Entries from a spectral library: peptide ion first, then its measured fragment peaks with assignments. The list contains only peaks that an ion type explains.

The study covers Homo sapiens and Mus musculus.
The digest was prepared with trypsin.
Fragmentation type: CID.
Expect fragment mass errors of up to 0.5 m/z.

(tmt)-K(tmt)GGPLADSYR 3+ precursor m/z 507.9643
(158.11 2%) "y1-NH3"
(175.13 3%) "y1"
(294.29 2%) "b1++"
(351.21 6%) "b3++"
(425.30 37%) "y3"
(426.32 3%) "y3 isotope"
(456.22 7%) "b5++"
(491.74 12%) "b6++"
(540.08 3%) "y4"
(549.40 100%) "b7++"
(583.88 4%) "b8-H2O++"
(592.81 14%) "b8++"
(665.41 4%) "b9-H2O++"
(674.40 9%) "b9++"
(684.50 13%) "b3-NH3"
Confidence: almost certain, 99%

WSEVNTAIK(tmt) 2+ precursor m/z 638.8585
(274.11 4%) "b2"
(376.26 100%) "y1"
(377.14 5%) "y1 isotope"
(385.15 9%) "b3-H2O"
(474.24 10%) "a4"
(489.36 90%) "y2"
(502.16 27%) "b4"
(560.52 36%) "y3"
(598.30 3%) "b5-H2O"
(599.28 4%) "b5-NH3"
(616.22 10%) "b5"
(630.30 34%) "precursor-H2O++"
(661.44 27%) "y4"
(699.27 5%) "b6-H2O"
(770.26 14%) "b7-H2O"
(771.28 18%) "b7-NH3"
(775.52 58%) "y5"
(788.35 24%) "b7"
(883.38 12%) "b8-H2O"
(884.36 18%) "b8-NH3"
(901.39 19%) "b8"
(1003.52 6%) "y7"
Confidence: almost certain, 99%

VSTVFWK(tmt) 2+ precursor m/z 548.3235
(270.24 12%) "b3-H2O"
(288.24 5%) "b3"
(369.22 30%) "b4-H2O"
(370.08 4%) "b4-H2O isotope"
(376.29 54%) "y1"
(377.16 3%) "y1 isotope"
(387.10 16%) "b4"
(446.30 44%) "y5-H2O++"
(455.26 14%) "y5++"
(506.27 3%) "a5"
(516.40 22%) "b5-H2O"
(534.31 31%) "b5"
(535.38 3%) "b5 isotope"
(539.25 28%) "precursor-H2O++"
(562.32 93%) "y2"
(563.22 7%) "y2 isotope"
(702.33 13%) "b6-H2O"
(709.36 100%) "y3"
(710.48 5%) "y3 isotope"
(720.30 13%) "b6"
(909.58 4%) "y5"
Confidence: almost certain, 99%

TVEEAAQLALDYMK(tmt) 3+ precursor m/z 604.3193
(335.87 9%) "y3++"
(376.27 100%) "y1"
(421.72 12%) "b8++"
(449.73 17%) "y5++"
(457.28 36%) "b9++"
(489.23 6%) "y2-H2O"
(507.26 84%) "y2"
(508.32 11%) "y2 isotope"
(513.93 48%) "b10++"
(541.97 8%) "y7++"
(571.09 8%) "b11++"
(596.90 9%) "y8-H2O++"
(643.75 12%) "b12-H2O++"
(652.77 61%) "b12++"
(670.32 24%) "y3"
(718.29 50%) "b13++"
(729.33 21%) "b7"
(785.34 23%) "y4"
(806.11 28%) "y12++"
(842.48 9%) "b8"
(913.49 24%) "b9"
(1141.67 25%) "b11"
Confidence: almost certain, 99%